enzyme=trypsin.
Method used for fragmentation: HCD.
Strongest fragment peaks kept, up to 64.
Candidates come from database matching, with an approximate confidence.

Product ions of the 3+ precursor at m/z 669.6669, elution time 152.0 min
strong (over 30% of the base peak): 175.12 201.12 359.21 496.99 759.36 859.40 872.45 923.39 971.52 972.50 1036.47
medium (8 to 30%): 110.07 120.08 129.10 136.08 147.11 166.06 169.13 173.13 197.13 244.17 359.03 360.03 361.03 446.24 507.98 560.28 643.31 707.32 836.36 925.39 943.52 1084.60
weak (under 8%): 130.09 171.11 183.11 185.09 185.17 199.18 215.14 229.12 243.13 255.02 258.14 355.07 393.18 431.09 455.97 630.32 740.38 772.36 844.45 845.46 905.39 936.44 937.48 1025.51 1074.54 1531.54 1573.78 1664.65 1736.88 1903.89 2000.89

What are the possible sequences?
SRSGLEELVLSEM[+15.9949]NSPSR
Conf.: confident
Alternative assignments: none

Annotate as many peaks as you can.
171.11 internal-GL
173.13 internal-LS-CO
175.12 y1
183.11 internal-LS-H2O
185.09 internal-SP
201.12 internal-LS
215.14 internal-LE-CO
243.13 internal-LE
258.14 internal-SGL
359.21 y3
446.24 y4
560.28 y5
630.32 b6
643.31 y6-CH4SO
707.32 y6
759.36 b7
772.36 y7-CH4SO
836.36 y7
844.45 a8
859.40 y8-CH4SO
872.45 b8
905.39 y8-H2O
923.39 y8
943.52 a9
971.52 b9
1036.47 y9
1084.60 b10